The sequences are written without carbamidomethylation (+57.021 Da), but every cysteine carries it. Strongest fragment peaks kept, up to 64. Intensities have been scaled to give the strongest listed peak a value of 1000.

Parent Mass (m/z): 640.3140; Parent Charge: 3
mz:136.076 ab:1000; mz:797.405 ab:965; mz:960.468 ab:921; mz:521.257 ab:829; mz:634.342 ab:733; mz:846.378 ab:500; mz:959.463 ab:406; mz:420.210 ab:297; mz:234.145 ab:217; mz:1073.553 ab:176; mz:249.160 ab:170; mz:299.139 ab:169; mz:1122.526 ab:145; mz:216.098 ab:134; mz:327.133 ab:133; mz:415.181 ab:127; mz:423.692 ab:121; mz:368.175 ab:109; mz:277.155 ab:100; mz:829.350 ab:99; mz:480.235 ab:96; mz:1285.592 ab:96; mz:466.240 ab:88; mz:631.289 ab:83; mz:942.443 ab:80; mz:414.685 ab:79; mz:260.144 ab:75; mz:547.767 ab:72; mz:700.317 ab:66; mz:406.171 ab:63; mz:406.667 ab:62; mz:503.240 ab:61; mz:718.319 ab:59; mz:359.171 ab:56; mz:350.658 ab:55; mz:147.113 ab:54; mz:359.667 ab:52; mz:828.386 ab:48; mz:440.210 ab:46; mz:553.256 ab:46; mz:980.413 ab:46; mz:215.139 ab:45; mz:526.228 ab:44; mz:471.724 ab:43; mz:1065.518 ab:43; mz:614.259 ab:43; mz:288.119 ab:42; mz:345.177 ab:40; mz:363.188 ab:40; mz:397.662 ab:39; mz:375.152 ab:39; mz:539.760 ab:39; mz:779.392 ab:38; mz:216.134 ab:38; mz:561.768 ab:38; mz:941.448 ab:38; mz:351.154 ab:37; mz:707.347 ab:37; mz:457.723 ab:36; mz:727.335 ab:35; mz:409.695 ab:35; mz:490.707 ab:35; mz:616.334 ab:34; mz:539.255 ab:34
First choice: MKENQSQIYYITGESK
ID confidence: near certain
Molecular formula: C83H131N21O29S; Matched intensity: 89%; Backbone bonds with an ion: 12 of 15; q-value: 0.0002; Source protein: Heat shock protein 90 (WBGene00107635, A0A8R1YC69); Taxon: Pristionchus pacificus; Neutral mass: 1917.920 Da; Order not fixed by the main ion series: M1-K2, E3-Q5
Peak labels: 136.076 (imm Y); 797.405 (y7); 960.468 (y8); 521.257 (y5); 634.342 (y6); 846.378 (b7); 959.463 (b8); 420.210 (y4); 234.145 (y2); 1073.553 (y9); 249.160 (internal IY-CO); 299.139 (internal YY-CO); 1122.526 (b9); 216.098 (internal QS); 327.133 (internal YY); 415.181 (b7-NH3++); 423.692 (b7++); 277.155 (internal IY); 829.350 (b7-NH3); 480.235 (b8++); 1285.592 (b10); 631.289 (b5); 942.443 (b8-NH3); 414.685 (b7-H2O++); 260.144 (b2); 718.319 (b6); 350.658 (b6-H2O++); 147.113 (y1); 359.667 (b6++); 553.256 (b9-NH3++); 215.139 (internal IT); 471.724 (b8-NH3++); 614.259 (b5-NH3); 288.119 (internal TGE); 345.177 (y3-H2O); 363.188 (y3); 375.152 (internal TGES); 779.392 (y7-H2O); 216.134 (y2-H2O); 561.768 (b9++); 941.448 (b8-H2O); 351.154 (b6-NH3++); 616.334 (y6-H2O)

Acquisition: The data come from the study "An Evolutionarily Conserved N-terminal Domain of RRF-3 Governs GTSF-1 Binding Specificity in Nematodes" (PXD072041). The study's record names Caenorhabditis briggsae and Pristionchus pacificus. The study tests whether the nematode GTSF-1 binds the RNA-dependent RNA polymerase RRF-3, rather than PIWI, across nematode species, and maps the binding domain. Immunoprecipitation with mass spectrometry of GTSF-1 from gravid adult lysates of C. briggsae and P. pacificus was compared with rabbit IgG control pull-downs or gtsf-1 deletion animals, with 4 biological replicates. The sample: material: whole animals (gravid adults); genotype: wild type; treatment: IgG control (rabbit IgG); time: adult; extract: immunoprecipitation. The proteins underwent trypsin digestion. Spectra were acquired by HCD fragmentation; the instrument was Q Exactive Plus.